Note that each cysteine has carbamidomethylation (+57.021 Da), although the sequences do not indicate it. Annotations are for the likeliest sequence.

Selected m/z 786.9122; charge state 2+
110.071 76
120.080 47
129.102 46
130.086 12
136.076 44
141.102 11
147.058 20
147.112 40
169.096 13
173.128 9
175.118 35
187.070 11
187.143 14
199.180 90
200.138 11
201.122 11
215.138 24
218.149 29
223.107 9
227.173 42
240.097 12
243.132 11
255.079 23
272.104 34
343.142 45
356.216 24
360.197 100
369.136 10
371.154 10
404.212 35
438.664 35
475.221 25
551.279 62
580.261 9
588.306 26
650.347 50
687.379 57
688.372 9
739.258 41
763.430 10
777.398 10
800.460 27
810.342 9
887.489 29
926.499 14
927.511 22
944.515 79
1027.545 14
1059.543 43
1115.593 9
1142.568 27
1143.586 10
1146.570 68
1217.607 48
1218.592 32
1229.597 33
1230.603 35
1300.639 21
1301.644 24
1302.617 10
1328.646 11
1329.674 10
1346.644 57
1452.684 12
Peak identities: 175.12 is y(1) | 360.20 is y(3) | 475.22 is y(4) | 588.31 is y(5) | 687.38 is y(6) | 800.46 is y(7) | 887.49 is y(8) | 944.52 is y(9) | 1059.54 is y(10) | 1146.57 is y(11) | 1217.61 is y(12) | 1346.64 is y(13) | 227.17 is b(2) | 356.22 is b(3) | 926.50 is y(9)-H2O | 1328.65 is y(13)-H2O | 199.18 is a(2) | 173.13 is int. SI-CO | 201.12 is int. SI | 215.14 is int. IE-CO | 243.13 is int. IE
Best hit: LIEASDGSIVIDGQR (firm)
Chemical formula: C66H113N19O25
Precursor mass error: -3.6 ppm

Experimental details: Taxon: Mytilus edulis. Digestion was done with trypsin. The measurements were made on Q Exactive.